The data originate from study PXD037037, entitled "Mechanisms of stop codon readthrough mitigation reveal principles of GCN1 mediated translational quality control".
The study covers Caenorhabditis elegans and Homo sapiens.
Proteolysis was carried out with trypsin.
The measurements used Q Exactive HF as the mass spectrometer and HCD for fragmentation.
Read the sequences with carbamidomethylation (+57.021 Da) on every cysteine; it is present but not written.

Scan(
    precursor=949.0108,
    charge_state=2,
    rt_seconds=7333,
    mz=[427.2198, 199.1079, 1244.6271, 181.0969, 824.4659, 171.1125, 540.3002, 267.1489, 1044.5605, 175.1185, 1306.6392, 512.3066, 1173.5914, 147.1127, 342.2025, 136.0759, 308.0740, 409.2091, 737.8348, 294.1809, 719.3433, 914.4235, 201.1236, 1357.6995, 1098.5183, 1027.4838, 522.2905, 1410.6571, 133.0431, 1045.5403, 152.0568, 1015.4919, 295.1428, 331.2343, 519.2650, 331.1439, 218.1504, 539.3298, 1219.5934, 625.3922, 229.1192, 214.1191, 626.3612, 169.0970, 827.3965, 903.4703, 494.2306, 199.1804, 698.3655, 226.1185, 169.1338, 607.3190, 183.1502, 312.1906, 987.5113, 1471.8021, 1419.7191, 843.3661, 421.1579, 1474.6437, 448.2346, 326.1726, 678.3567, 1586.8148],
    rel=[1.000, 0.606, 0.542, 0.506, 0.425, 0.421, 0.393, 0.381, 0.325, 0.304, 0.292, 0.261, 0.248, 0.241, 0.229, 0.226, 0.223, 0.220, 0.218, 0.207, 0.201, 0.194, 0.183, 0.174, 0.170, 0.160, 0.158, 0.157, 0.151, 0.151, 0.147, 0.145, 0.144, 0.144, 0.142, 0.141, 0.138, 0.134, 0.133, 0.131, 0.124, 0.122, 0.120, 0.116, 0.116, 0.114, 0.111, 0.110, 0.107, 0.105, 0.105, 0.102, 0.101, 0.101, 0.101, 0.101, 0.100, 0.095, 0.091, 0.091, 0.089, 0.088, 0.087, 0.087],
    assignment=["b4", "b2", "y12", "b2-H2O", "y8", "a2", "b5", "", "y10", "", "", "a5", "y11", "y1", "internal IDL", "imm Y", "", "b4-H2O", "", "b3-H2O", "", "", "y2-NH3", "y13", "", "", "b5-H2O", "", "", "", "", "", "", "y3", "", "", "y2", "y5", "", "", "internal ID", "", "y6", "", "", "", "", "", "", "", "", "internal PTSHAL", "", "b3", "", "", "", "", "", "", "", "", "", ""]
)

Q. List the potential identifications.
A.
1) PTIDLLAEGYPTSHALAK	confident

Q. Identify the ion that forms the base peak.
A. Peak m/z 427.2198 -> b4: the first 4 residues (PTID), charge 1+.

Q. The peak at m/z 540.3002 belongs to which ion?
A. The ion b5 gives the peak at m/z 540.3002; it corresponds to the first 5 residues (PTIDL), charge 1+.

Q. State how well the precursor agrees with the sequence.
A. Computed m/z 949.0069, giving +4.1 ppm error.